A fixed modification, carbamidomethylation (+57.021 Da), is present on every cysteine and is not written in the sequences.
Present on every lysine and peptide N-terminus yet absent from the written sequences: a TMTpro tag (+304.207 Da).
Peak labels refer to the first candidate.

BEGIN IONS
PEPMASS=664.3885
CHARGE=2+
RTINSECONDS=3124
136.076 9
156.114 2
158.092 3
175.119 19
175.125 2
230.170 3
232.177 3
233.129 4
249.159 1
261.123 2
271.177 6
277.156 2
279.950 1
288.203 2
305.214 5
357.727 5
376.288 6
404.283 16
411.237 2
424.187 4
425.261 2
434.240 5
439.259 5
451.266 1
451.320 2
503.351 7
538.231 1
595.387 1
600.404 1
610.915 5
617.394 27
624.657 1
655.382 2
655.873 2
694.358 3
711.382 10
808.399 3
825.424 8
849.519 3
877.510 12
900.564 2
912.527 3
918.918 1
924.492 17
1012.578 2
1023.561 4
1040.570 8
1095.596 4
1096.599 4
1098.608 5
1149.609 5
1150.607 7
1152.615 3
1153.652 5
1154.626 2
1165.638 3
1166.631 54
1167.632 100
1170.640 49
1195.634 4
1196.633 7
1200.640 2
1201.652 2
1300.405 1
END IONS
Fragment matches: y1 +R (175.119), y2 +L (288.203), y3 +Y (451.266), y5 +PY (711.382), y6 +N (825.424), y7 +V (924.492), b1 +V (404.283), b2 +V (503.351), b3 +N (617.394), b5 +PY (877.510), b6 +Y (1040.570), b7 +L (1153.652), y1-NH3 (158.092), y2-NH3 (271.177), y3-NH3 (434.240), y5-NH3 (694.358), y6-NH3 (808.399), a1 (376.288), a5 (849.519), a6 (1012.578), p-H2O++ (655.382), p-NH3++ (655.873), internal PYY (424.187), internal NPYY (538.231), imm. Y (136.076), cleaved tag (305.214)
Proposed peptide: VVNPYYLR
Probability: 99%
Other contenders: -
Modifications: only the fixed ones
Precursor error: +0.3 ppm
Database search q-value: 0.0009
Protein's organism: Mus musculus

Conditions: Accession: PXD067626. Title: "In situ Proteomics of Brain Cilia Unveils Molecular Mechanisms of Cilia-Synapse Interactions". The analysed material came from Mus musculus. Sample conditions: extract: streptavidin-enriched biotinylated proteins; fraction: fraction 9. The digest was prepared with trypsin. Fragment ions were generated by HCD.